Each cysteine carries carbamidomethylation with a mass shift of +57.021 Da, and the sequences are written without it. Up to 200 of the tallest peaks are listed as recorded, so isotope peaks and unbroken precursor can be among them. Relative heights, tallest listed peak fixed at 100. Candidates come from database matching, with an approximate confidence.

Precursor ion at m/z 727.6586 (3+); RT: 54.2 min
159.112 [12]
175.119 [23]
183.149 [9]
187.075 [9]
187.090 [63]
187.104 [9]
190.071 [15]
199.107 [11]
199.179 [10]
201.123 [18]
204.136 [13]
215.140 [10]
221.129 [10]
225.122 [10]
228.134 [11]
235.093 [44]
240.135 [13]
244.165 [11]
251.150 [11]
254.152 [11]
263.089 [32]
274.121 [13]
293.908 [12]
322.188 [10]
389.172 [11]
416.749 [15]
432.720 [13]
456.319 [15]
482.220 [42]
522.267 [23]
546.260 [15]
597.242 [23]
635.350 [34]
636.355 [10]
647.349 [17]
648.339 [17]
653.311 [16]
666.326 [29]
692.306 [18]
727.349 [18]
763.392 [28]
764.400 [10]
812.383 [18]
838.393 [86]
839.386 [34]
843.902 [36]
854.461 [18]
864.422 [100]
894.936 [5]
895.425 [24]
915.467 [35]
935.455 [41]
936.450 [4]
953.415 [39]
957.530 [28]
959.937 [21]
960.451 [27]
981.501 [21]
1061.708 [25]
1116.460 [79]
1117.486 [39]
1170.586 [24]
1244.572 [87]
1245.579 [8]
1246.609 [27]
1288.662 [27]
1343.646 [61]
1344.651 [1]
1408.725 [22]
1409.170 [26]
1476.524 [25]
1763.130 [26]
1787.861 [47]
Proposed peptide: MMMTSGQAVKYDGALDCFR
Posterior probability: 0.99
Mods: only the fixed ones | Monoisotopic mass: 2179.9523 Da | Error: +0.8 ppm | Matched intensity: 36% | Bond coverage: 12 of 18 | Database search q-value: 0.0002 | Protein match: ADP/ATP translocase (PET9, Q5A516) | Taxon: Candida albicans
Peak labels: y1 (175.119); y2 (322.188); y3 (482.220); y4 (597.242); y7 (838.393); y8 (953.415); y9 (1116.460); y10 (1244.572); y11 (1343.646); y15 2+ (843.902); y16 (1787.861); y17 2+ (959.937); b2 (263.089); b13-NH3 2+ (692.306); a2 (235.093); y10 13C (1245.579); y11 13C (1344.651)

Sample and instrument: The sample was taken from Candida albicans. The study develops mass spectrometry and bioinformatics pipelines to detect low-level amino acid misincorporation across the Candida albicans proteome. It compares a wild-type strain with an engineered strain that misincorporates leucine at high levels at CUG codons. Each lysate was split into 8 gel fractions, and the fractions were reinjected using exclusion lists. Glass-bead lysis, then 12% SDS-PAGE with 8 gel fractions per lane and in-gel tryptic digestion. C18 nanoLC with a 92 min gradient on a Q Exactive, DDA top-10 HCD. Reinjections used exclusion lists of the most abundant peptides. Conditions of this sample: strain: T0; genotype: wild type; material: cells; medium: YPD; time: exponential phase (OD 1.0-1.5). Digested with trypsin. The measurements were made on Q Exactive.